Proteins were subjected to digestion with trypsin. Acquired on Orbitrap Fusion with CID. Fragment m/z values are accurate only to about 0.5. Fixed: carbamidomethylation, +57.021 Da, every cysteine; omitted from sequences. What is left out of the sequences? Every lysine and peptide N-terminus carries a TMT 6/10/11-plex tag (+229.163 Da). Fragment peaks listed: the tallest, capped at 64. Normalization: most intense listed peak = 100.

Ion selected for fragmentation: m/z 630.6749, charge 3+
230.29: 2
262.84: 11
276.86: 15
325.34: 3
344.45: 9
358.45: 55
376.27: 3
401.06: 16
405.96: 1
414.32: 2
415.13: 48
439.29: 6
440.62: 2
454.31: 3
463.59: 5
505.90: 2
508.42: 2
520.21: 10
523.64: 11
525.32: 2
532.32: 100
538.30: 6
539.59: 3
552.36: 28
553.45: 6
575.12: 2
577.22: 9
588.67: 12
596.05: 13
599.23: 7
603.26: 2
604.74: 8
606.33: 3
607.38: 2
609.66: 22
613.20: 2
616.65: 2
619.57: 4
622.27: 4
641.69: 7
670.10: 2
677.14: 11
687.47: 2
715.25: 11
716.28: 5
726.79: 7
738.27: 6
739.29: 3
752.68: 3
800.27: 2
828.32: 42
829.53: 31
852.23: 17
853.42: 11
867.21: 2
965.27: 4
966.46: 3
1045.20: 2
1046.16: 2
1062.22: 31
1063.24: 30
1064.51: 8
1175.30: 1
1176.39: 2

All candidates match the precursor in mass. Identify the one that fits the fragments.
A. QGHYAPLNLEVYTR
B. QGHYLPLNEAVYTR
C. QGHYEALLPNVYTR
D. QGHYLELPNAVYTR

B; QGHYLPLNEAVYTR.

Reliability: 99%
Assigned peaks:
b4^2: 358.45
b2: 415.13
b5: 828.32
y9: 1062.22
b3: 552.36
y7: 852.23
b3^2: 276.86
y10^2: 588.67
b10^2: 677.14
b4: 715.25
y7 13C: 853.42
y4-H2O or b7^2: 520.21
b8^2: 577.22
y4: 538.30
b3 13C: 553.45
y3: 439.29
b4 13C: 716.28
y8: 965.27